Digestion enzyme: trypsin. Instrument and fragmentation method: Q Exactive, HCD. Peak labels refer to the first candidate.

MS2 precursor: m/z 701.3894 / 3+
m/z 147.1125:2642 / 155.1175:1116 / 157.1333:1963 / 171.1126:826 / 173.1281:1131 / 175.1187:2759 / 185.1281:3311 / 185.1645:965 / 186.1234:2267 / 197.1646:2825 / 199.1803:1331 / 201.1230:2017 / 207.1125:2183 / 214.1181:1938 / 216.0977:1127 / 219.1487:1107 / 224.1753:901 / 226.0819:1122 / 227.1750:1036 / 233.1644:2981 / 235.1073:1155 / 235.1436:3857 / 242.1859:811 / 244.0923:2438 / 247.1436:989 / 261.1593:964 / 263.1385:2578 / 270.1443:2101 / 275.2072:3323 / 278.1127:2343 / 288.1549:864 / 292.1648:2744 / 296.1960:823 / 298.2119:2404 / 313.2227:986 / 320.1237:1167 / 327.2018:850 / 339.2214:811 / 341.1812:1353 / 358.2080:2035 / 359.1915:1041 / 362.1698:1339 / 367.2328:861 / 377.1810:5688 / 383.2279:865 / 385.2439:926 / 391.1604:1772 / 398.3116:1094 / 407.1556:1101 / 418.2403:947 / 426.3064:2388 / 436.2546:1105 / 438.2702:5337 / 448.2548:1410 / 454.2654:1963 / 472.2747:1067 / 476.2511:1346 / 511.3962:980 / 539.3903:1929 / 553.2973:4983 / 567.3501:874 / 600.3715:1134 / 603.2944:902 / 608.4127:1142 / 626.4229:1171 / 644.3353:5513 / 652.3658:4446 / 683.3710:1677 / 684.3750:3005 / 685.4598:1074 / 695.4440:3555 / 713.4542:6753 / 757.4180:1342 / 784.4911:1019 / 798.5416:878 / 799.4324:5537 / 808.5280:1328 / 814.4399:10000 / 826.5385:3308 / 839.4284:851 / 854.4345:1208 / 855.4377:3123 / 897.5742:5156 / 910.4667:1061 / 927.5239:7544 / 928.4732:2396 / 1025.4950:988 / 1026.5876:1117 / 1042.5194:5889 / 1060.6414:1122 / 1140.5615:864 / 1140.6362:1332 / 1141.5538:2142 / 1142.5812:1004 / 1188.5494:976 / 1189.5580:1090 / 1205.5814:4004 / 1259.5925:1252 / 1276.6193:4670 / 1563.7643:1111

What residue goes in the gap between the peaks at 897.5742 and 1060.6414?
Taking the difference yields 163.0672, in agreement with tyrosine (Y), residue mass 163.0633.

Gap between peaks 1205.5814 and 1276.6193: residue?
Peak-to-peak difference 71.0379; matches alanine (A), residue mass 71.0371.

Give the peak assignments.
147.1125 y1 +K
275.2072 y2 +K
438.2702 y3 +Y
553.2973 y4 +D
652.3658 y5 +V
799.4324 y6 +F
928.4732 y7 +E
1042.5194 y8 +N
1205.5814 y9 +Y
603.2944 y9²⁺
1276.6193 y10 +A
1563.7643 y13 +SSI
242.1859 b2 +KI
313.2227 b3 +A
426.3064 b4 +I
539.3903 b5 +L
626.4229 b6 +S
713.4542 b7 +S
826.5385 b8 +I
897.5742 b9 +A
1060.6414 b10 +Y
910.4667 y7-H2O
1025.4950 y8-NH3
1188.5494 y9-NH3
1259.5925 y10-NH3
224.1753 b2-H2O
296.1960 b3-NH3
608.4127 b6-H2O
695.4440 b7-H2O
808.5280 b8-H2O
398.3116 a4
511.3962 a5
685.4598 a7
798.5416 a8
270.1443 internal-LSS-H2O
288.1549 internal-LSS
298.2119 internal-IAI
359.1915 internal-SSIA
362.1698 internal-FVD
385.2439 internal-AILS
391.1604 internal-NEF
407.1556 internal-YNE
1189.5580 y9-NH3 M+1

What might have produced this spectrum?
KIAILSSIAYNEFVDYKK
Conf.: high

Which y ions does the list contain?
y1, y2, y3, y4, y5, y6, y7, y8, y9, y10 and y13.

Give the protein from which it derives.
Homoserine dehydrogenase (Cthe_1376, A3DF79, Acetivibrio thermocellus), residues 200 to 217.

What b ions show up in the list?
b2, b3, b4, b5, b6, b7, b8, b9 and b10.

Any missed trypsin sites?
2 altogether: after K1 and K17.